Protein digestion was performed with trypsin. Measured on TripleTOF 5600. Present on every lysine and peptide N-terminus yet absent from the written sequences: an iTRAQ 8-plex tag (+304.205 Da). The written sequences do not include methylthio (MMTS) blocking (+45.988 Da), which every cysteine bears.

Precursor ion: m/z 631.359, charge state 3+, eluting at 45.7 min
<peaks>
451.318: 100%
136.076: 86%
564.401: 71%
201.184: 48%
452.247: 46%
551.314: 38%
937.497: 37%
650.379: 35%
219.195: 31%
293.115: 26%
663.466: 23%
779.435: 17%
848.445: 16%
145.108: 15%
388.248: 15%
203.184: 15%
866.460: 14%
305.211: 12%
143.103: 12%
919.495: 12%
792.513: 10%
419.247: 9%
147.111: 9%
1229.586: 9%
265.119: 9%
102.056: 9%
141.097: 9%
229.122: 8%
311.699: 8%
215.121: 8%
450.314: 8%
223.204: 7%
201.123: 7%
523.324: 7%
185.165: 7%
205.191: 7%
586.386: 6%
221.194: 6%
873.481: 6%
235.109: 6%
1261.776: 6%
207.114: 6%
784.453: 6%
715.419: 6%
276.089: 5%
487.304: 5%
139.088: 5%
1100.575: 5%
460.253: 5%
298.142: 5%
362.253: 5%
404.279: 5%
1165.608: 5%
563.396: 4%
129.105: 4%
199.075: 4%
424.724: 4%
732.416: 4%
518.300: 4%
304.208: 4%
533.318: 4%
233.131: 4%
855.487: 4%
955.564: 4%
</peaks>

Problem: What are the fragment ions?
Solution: 451.318 (y1) | 564.401 (y2) | 663.466 (y3) | 792.513 (y4) | 955.564 (y5) | 452.247 (b1) | 551.314 (b2) | 650.379 (b3) | 779.435 (b4) | 866.460 (b5) | 937.497 (b6) | 1100.575 (b7) | 1229.586 (b8) | 388.248 (y4-NH3^2) | 586.386 (b3-CH4SO) | 848.445 (b5-H2O) | 919.495 (b6-H2O) | 1165.608 (b8-CH4SO) | 523.324 (a2) | 207.114 (internal-AY-CO) | 235.109 (internal-AY) | 265.119 (internal-YE-CO) | 293.115 (internal-YE) | 102.056 (immonium E) | 136.076 (immonium Y) | 305.211 (intact tag)

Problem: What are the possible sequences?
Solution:
1. M(ox)VVESAYEVIK: very high, 99%

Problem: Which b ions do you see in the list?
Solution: b1, b2, b3, b4, b5, b6, b7 and b8.

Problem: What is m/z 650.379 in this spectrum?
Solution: m/z 650.379, ion b3, the first 3 residues (MVV), charge 1+.